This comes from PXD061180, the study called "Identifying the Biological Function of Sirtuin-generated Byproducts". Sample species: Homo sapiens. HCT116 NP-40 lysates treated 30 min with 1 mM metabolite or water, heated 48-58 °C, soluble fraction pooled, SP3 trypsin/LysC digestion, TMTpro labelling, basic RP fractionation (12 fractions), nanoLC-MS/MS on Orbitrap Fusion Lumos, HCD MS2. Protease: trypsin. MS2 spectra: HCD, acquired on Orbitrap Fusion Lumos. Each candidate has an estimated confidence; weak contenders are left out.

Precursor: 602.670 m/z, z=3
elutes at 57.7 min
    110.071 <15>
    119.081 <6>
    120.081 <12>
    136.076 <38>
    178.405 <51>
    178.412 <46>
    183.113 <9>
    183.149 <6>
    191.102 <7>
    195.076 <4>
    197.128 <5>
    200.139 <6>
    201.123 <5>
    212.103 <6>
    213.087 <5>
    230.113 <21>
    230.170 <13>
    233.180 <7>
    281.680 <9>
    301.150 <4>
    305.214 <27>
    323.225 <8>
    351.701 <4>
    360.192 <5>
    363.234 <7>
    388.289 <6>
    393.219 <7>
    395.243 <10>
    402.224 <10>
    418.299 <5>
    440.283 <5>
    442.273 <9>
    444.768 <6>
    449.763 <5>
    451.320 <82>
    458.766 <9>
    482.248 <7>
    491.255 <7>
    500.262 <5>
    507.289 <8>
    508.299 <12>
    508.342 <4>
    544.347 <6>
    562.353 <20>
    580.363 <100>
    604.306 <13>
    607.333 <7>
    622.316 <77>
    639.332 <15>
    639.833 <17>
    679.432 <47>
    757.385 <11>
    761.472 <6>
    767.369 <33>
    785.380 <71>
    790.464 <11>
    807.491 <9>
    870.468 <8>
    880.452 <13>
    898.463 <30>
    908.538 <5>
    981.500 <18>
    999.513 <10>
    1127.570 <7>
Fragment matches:
451.320 y1
580.363 y2
679.432 y3
807.491 y4
908.538 y5
507.289 b1
622.316 b2
785.380 b3
898.463 b4
999.513 b5
1127.570 b6
562.353 y2-H2O
281.680 y2-H2O++
790.464 y4-NH3
395.243 y4-H2O++
604.306 b2-H2O
767.369 b3-H2O
880.452 b4-H2O
981.500 b5-H2O
757.385 a3
870.468 a4
212.103 internal TQ-H2O
230.113 internal TQ
136.076 imm. Y
305.214 tag ion
Assignment: [TMTpro]-W[Oxidation]DYLTQVEK[TMTpro]
Confidence in the match: 0.90
Monoisotopic mass: 1804.9856 Da
Intensity explained: 65%
Bond coverage: 8 of 8
Species: Homo sapiens
Neutral mass: 1804.988 Da
Stretches of unproven order: none